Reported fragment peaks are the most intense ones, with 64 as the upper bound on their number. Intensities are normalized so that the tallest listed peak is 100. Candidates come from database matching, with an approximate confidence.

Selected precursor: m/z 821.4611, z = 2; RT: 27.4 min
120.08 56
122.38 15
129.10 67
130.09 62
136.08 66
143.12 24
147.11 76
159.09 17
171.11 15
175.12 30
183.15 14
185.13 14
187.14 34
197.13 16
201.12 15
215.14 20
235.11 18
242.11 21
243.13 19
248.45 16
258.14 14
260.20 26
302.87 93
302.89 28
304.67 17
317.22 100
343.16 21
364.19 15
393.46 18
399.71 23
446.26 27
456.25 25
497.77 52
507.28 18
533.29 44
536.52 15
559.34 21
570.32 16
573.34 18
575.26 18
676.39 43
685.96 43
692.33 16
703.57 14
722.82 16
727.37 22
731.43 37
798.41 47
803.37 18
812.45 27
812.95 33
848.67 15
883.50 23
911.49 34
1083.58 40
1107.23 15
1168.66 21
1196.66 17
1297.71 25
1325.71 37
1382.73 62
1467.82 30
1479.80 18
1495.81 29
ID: REVENVAITALEGLK (99%)
Molecular formula: C71H124N20O24 | Precursor error: -1.3 ppm | Matched intensity: 61% | Cleavages seen: 8 of 14 | Protein match: Creatine kinase S-type, mitochondrial (Ckmt2, Q6P8J7) | Protein positions: 186-200 | Species: Mus musculus | Precursor neutral mass: 1640.908 Da | Residues the ladder does not order: R1-V6, T9-A10
Interpreted peaks:
mz,ion
129.10,y1-H2O
130.09,y1-NH3
143.12,VA-CO internal
147.11,y1
171.11,VA internal
185.13,AI internal
187.14,IT-CO internal
197.13,IT-H2O internal
215.14,IT internal
243.13,LE internal
260.20,y2
317.22,y3
343.16,VEN internal
399.71,b7(2+)
446.26,y4
456.25,b8(2+)
497.77,b9-H2O(2+)
533.29,b10-H2O(2+)
559.34,y5
727.37,b6
731.43,y7
798.41,b7
812.45,prec-H2O(2+)
812.95,prec-NH3(2+)
883.50,a8
911.49,b8
1083.58,b10
1168.66,a11
1196.66,b11
1297.71,a12
1325.71,b12
1382.73,b13
1467.82,y14-H2O
1495.81,b14

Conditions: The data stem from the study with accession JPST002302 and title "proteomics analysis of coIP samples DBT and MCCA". Organism: Mus musculus. Sample details: treatment: anti-MCCA antibody pull-down. Digest: trypsin. MS instrument: Q Exactive | fragmentation: HCD.